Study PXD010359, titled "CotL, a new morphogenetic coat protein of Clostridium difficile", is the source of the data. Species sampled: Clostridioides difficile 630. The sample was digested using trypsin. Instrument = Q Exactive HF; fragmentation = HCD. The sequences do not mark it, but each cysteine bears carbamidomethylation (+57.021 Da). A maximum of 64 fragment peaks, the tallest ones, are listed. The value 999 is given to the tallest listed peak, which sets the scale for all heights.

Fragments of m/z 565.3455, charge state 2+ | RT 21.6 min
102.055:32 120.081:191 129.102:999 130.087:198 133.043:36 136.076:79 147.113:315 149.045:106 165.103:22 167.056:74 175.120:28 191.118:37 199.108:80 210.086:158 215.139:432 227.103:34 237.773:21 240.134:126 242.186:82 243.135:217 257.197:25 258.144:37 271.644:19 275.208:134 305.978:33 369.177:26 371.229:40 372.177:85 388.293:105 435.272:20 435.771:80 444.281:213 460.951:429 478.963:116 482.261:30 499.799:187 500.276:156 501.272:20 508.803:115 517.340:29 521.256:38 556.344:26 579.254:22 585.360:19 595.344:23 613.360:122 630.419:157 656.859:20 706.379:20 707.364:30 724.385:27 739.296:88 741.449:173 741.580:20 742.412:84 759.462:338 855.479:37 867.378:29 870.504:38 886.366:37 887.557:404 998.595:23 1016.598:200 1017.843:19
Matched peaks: 102.055 (E immonium) | 129.102 (y(1)-H2O) | 130.087 (y(1)-NH3) | 147.113 (y(1)) | 215.139 (a(2)) | 240.134 (int EK-H2O) | 242.186 (int LK) | 243.135 (b(2)) | 257.197 (y(2)-H2O) | 258.144 (int EK) | 275.208 (y(2)) | 371.229 (b(3)) | 372.177 (int ELE) | 388.293 (y(3)) | 435.272 (y(7)-H2O^2) | 435.771 (y(7)-NH3^2) | 444.281 (y(7)^2) | 482.261 (b(4)-H2O) | 499.799 (y(8)-H2O^2) | 500.276 (b(4)) | 508.803 (y(8)^2) | 517.340 (y(4)) | 556.344 (parent-H2O^2) | 585.360 (a(5)) | 595.344 (b(5)-H2O) | 613.360 (b(5)) | 630.419 (y(5)) | 724.385 (b(6)-H2O) | 741.449 (y(6)-H2O) | 759.462 (y(6)) | 855.479 (b(7)) | 887.557 (y(7)) | 998.595 (y(8)-H2O) | 1016.598 (y(8))
Interpretation: IEKELELKK
Estimated probability: 99%
Modifications: none
Formula: C51H92N12O16
Calculated monoisotopic mass: 1128.6754 Da
Error: +0.9 ppm
Explained intensity: 73%
Bond coverage: 8 of 8
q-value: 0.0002
Measured neutral mass: 1128.676 Da
Order not shown by the fragments: none